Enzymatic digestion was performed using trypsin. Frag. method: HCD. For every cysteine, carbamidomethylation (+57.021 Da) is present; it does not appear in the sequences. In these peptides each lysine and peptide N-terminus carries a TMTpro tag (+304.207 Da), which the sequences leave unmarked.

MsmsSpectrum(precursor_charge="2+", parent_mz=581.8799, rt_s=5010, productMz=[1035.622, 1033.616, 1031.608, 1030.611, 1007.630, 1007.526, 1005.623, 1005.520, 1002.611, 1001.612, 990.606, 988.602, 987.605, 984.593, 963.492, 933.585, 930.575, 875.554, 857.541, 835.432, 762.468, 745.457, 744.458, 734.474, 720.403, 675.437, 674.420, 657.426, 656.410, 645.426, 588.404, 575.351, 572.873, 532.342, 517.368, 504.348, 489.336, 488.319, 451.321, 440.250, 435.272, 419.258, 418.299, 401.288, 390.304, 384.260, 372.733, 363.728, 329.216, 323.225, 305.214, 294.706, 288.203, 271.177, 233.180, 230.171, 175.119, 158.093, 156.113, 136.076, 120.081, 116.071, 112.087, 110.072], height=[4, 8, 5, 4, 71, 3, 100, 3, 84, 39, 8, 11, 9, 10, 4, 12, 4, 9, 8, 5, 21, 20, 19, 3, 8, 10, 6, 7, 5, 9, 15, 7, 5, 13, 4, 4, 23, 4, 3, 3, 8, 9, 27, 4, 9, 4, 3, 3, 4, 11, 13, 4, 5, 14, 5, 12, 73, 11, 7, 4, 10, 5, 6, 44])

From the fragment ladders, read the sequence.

For the precursor at m/z 581.8799 in charge state 2+, the neutral mass is 1161.745 Da.

The y ions, taken from the C-terminus, build up from water plus a proton (19.018):
y1 175.119: +156.101 = R
y2 288.203: +113.084 = L/I
y3 401.288: +113.085 = L/I
y4 488.319: +87.031 = S
y5 575.351: +87.032 = S
y6 674.420: +99.069 = V
y7 745.457: +71.037 = A
Subtract the last y ion from the whole peptide (MH+): 417.30 = L/I with the terminal +304.21

b series, read from the N-terminus, beginning at a proton (1.007):
b1 418.299: +417.292 = L/I with the terminal +304.21
b2 489.336: +71.037 = A
b3 588.404: +99.068 = V
b4 675.437: +87.033 = S
b5 762.468: +87.031 = S
b6 875.554: +113.086 = L/I
Gap between the last b ion and the whole peptide (MH+, less water): 269.19 = tentatively L/I + R, order unknown

Peptide matched to the spectrum: LAVSSLLR, computed mass 1161.741 Da. The ladders do not distinguish L from I.

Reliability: confident
Peak identities:
175.119 y1 +R
288.203 y2 +L
401.288 y3 +L
488.319 y4 +S
575.351 y5 +S
674.420 y6 +V
745.457 y7 +A
418.299 b1 +L
489.336 b2 +A
588.404 b3 +V
675.437 b4 +S
762.468 b5 +S
875.554 b6 +L
158.093 y1-17
271.177 y2-17
384.260 y3-17
656.410 y6-18
657.426 b4-18
744.458 b5-18
857.541 b6-18
390.304 a1
734.474 a5
572.873 parent-18^2+
112.087 imm. R-17
305.214 whole tag
Probably mixed in: NLLHQDAVDLFR, 3+, precursor 582.33. Ions: y3 435.272, b2 532.342, b3 645.426, y6 720.403, y7 835.432, y8 963.492